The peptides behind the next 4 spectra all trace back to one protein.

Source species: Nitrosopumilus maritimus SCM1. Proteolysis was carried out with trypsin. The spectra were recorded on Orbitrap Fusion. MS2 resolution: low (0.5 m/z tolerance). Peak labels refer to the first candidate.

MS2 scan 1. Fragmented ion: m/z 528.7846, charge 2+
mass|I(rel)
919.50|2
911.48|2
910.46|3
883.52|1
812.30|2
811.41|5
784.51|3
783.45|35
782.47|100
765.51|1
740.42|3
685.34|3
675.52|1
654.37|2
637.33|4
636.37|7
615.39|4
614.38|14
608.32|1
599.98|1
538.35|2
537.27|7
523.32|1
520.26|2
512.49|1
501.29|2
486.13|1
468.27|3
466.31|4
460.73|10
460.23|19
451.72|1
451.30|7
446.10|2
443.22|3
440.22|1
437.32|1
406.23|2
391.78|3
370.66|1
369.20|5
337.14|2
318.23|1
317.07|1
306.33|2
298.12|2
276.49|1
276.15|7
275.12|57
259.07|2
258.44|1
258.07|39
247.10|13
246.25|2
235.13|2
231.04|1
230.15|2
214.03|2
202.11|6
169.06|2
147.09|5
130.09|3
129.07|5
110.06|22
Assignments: {"147.09": "y1+ +K", "246.25": "y2+ +V", "614.38": "y6+", "685.34": "y7+ +A", "782.47": "y8+ +P", "391.78": "y8++", "460.23": "y9++ +H", "275.12": "b2+ +HH", "443.22": "b4+ +PA", "740.42": "b7+ +PAE", "811.41": "b8+ +A", "910.46": "b9+ +V", "129.07": "y1-H2O+", "247.10": "a2+", "615.39": "y6+ iso1", "783.45": "y8+ iso1", "812.30": "b8+ iso1", "911.48": "b9+ iso1"}
Matches:
  HHPAPAEAVK (very strong)

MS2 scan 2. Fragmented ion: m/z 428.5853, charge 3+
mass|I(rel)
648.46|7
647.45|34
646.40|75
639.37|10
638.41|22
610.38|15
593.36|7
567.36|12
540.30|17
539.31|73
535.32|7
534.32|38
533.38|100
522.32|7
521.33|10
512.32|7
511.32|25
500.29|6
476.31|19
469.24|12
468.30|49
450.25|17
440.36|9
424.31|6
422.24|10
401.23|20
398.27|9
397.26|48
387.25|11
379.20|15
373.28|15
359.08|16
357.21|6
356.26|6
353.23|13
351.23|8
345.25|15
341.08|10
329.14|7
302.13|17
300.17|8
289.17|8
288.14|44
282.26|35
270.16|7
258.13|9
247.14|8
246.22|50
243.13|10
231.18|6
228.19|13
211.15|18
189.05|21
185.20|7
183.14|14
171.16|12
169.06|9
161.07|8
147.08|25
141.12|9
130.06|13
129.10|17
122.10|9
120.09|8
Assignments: {"147.08": "y1+ +K", "246.22": "y2+ +V", "345.25": "y3+ +V", "476.31": "y4+ +M", "533.38": "y5+ +G", "646.40": "y6+ +L", "373.28": "y7++ +V", "169.06": "b2+ +AP", "282.26": "b3+ +L", "353.23": "b4+ +A", "468.30": "b5+ +D", "539.31": "b6+ +A", "270.16": "b6++", "638.41": "b7+ +V", "129.10": "y1-H2O+", "228.19": "y2-H2O+", "450.25": "b5-H2O+", "521.33": "b6-H2O+", "141.12": "a2+", "469.24": "b5+ iso1", "534.32": "y5+ iso1", "540.30": "b6+ iso1", "639.37": "b7+ iso1", "647.45": "y6+ iso1"}
Matches:
  APLADAVLGMVVK (very strong)

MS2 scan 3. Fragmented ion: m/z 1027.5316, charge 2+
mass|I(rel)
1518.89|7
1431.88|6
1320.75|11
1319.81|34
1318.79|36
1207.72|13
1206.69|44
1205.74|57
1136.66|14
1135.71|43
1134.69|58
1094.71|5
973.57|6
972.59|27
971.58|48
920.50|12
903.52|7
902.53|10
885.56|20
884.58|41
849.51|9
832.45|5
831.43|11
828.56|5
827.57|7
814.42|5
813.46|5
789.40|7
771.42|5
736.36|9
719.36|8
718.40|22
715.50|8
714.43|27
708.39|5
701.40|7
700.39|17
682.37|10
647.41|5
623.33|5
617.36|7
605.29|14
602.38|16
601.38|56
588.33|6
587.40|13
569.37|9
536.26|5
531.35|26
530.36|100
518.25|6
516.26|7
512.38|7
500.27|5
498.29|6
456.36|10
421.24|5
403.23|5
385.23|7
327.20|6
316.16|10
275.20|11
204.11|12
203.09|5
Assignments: {"204.11": "y2+ +GK", "275.20": "y3+ +A", "530.36": "y6+ +PSA", "601.38": "y7+ +A", "714.43": "y8+ +I", "827.57": "y9+ +I", "884.58": "y10+ +G", "971.58": "y11+ +S", "1134.69": "y12+ +Y", "1205.74": "y13+ +A", "1318.79": "y14+ +L", "1431.88": "y15+ +L", "1518.89": "y16+ +S", "203.09": "b2+ +TT", "421.24": "b4+ +MS", "536.26": "b5+ +D", "623.33": "b6+ +S", "736.36": "b7+ +L", "849.51": "b8+ +L", "920.50": "b9+ +A", "512.38": "y6-H2O+", "316.16": "b3-H2O+", "403.23": "b4-H2O+", "518.25": "b5-H2O+", "605.29": "b6-H2O+", "718.40": "b7-H2O+", "831.43": "b8-H2O+", "902.53": "b9-H2O+", "708.39": "a7+", "531.35": "y6+ iso1", "602.38": "y7+ iso1", "715.50": "y8+ iso1", "828.56": "y9+ iso1", "885.56": "y10+ iso1", "903.52": "b9-H2O+ iso1", "972.59": "y11+ iso1", "1135.71": "y12+ iso1", "1206.69": "y13+ iso1", "1319.81": "y14+ iso1"}
Matches:
  TTMSDSLLAYSGIIAPSAAGK (very strong)

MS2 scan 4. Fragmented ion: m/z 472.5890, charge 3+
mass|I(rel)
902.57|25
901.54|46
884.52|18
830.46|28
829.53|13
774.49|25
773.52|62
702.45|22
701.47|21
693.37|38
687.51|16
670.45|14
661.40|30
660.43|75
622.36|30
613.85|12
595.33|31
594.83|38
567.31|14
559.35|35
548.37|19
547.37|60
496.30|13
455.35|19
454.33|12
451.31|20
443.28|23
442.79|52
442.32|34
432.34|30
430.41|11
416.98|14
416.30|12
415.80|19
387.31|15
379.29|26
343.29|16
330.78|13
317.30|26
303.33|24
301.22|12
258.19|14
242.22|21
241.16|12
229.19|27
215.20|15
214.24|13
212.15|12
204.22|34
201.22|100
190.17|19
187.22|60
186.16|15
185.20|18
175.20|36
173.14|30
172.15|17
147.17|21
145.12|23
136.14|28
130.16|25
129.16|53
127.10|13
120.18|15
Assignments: {"175.20": "y1+ +R", "303.33": "y2+ +K", "432.34": "y3+ +E", "547.37": "y4+ +D", "660.43": "y5+ +I", "330.78": "y5++", "773.52": "y6+ +I", "387.31": "y6++", "901.54": "y7+ +Q", "451.31": "y7++", "622.36": "y10++ +QTI", "173.14": "b2+ +DG", "301.22": "b3+ +Q", "884.52": "y7-NH3+", "145.12": "a2+", "548.37": "y4+ iso1", "661.40": "y5+ iso1", "774.49": "y6+ iso1", "902.57": "y7+ iso1"}
Matches:
  DGQTIQIIDEKR (very strong)

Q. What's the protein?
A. Elongation factor 2 (fusA, A9A4F5).

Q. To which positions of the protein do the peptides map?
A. TTMSDSLLAYSGIIAPSAAGK (34-54), APLADAVLGMVVK (241-253), HHPAPAEAVK (254-263), DGQTIQIIDEKR (319-330).

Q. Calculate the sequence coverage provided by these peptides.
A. 8% coverage, from 56 of 730 residues.